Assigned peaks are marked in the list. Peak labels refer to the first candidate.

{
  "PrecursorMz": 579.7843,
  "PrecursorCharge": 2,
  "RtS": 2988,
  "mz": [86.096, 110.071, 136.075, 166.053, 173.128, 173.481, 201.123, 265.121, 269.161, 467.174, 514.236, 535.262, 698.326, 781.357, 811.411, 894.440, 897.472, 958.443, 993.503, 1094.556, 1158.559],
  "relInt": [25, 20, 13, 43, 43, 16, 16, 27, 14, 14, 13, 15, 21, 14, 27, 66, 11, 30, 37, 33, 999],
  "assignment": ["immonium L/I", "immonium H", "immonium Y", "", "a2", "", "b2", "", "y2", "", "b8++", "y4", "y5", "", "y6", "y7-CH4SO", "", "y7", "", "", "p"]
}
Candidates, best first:
#1 SLM(+15.99)LYHEHL, 0.99
Modifications: oxidation on M3
Elemental formula: C52H79N13O15S
Bonds covered: 6 of 8
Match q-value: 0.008
Source protein: Nuclear pore complex protein Nup205 (NUP205, Q92621)
Organism: Homo sapiens
Precursor neutral mass: 1157.554 Da

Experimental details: This sample is of Homo sapiens origin. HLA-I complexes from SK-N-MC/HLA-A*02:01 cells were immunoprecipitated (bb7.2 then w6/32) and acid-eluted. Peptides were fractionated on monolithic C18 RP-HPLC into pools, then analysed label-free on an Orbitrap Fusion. Sample details: run type: fraction series; strain: SK-N-MC expressing HLA-A*02:01; material: cells; health: Ewing sarcoma; treatment: untreated; extract: HLA class I peptides (bb7.2 immunoprecipitation); fraction: 3. A protease was not used on the sample before the peptides were measured. The spectra were recorded on Orbitrap Fusion.